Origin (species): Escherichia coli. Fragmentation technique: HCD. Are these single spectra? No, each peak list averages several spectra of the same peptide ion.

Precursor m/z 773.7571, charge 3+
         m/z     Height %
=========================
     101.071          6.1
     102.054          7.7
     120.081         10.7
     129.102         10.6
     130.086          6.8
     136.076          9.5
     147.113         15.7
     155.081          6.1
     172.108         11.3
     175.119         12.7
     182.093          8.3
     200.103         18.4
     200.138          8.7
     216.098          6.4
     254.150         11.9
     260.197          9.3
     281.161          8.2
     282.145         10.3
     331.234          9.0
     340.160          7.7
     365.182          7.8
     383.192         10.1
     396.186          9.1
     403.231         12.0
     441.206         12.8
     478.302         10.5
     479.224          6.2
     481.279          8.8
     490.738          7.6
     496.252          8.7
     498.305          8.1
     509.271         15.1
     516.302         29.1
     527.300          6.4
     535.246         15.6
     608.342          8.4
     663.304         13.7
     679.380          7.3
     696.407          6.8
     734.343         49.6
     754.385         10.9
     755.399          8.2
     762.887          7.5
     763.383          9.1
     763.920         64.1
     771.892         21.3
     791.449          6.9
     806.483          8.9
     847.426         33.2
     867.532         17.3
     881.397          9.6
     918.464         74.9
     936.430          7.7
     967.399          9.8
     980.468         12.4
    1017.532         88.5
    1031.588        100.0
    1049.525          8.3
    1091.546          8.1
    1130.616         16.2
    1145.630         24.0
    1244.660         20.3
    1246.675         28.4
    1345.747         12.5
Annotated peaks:
175.119: y1+ +R
535.246: y5+
663.304: y6+ +Q
734.343: y7+ +A
847.426: y8+ +I
918.464: y9+ +A
1017.532: y10+ +V
509.271: y10++
1130.616: y11+ +I
1244.660: y12+ +N
679.380: y13++ +I
403.231: int FAAL
101.071: Imm-Q
102.054: Imm-E
120.081: Imm-F
ID: FFAALARANINIVAIAQGSSER
Reliability: 0.99
Elemental formula: C103H167N31O30
Calculated mass: 2318.2495 Da
Matched intensity: 36%
Organism: Escherichia coli
Order taken from the database: F1-N9, G18-E21